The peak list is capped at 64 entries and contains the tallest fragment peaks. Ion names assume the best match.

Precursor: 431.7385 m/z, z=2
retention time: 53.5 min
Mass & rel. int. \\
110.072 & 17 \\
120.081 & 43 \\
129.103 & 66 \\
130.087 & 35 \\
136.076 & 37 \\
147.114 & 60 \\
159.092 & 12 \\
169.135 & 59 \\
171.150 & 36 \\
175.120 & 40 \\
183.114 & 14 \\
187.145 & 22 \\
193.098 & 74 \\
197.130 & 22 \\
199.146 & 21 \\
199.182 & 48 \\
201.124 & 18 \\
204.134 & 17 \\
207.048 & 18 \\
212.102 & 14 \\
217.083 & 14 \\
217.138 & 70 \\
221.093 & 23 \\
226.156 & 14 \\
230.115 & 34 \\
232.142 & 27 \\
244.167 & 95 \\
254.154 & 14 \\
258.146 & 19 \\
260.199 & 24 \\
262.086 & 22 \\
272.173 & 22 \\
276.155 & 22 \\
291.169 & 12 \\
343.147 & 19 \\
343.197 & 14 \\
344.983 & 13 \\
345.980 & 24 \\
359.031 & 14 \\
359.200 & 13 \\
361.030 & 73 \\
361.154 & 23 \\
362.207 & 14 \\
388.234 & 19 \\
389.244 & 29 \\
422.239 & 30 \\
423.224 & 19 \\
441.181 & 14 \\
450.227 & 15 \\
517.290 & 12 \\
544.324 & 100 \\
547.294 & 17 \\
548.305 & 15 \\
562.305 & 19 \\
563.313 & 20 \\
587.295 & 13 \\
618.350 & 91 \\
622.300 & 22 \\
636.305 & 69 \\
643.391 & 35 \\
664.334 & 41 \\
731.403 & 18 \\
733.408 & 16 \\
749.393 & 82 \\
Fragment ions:
147.114 y1
276.155 y2
389.244 y3
517.290 y4
618.350 y5
749.393 y6
129.103 y1-H2O
130.087 y1-NH3
258.146 y2-H2O
217.138 a2
423.224 precursor-NH3++
343.147 MTQ-H2O internal
361.154 MTQ internal
Peptide candidates:
- IMTQLEK - almost certain
PTMs: none | Error: -0.6 ppm | Intensity explained: 27% | Bond coverage: 6 of 6 | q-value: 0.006 | Taxon: Caenorhabditis elegans | Order taken from the database: none

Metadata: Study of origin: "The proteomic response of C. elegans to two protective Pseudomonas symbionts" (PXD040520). Organism: Caenorhabditis elegans. The study asks how two protective Pseudomonas isolates from the natural C. elegans microbiota change the host proteome. Wild-type worms were raised on peptone-free medium plates with lawns of P. lurida MYb11, P. fluorescens MYb115 or the control E. coli OP50, and were harvested as young adults, with four biological replicates per diet. Sample details: material: whole body; genotype: wild type; treatment: Pseudomonas lurida MYb11; time: 12 h post L4 (young adult); medium: peptone-free medium plates. Protease for the digest: trypsin. Fragmentation by HCD; spectra measured on Orbitrap Fusion Lumos.